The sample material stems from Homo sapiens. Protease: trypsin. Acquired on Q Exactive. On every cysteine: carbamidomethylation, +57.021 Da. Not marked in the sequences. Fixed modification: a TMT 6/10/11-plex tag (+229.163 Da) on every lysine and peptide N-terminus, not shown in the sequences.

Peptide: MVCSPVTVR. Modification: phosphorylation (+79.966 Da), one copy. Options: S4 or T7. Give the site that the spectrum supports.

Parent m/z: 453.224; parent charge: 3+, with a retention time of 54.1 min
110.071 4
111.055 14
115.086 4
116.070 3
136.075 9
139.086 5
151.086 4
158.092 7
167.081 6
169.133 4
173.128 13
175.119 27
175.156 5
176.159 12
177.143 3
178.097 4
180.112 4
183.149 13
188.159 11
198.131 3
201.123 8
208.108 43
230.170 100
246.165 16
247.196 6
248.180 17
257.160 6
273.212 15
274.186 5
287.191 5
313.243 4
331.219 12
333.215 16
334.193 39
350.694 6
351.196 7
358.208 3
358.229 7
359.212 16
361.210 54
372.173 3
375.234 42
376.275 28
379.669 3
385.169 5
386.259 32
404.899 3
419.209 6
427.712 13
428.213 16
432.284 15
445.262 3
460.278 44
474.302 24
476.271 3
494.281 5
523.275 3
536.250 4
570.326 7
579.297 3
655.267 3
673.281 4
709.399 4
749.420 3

Answer: S4 (MVCS(ph)PVTVR). S4, not T7, is consistent with y3 at 375.234 and y4 at 474.302.

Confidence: 99%
Fragment assignments: {"y1-17": 158.092, "y1": 175.119, "cleaved tag": 230.170, "y2-17": 257.160, "y2": 274.186, "a1": 333.215, "y3-17": 358.208, "b1": 361.210, "y3": 375.234, "a2": 432.284, "b2": 460.278, "y4": 474.302}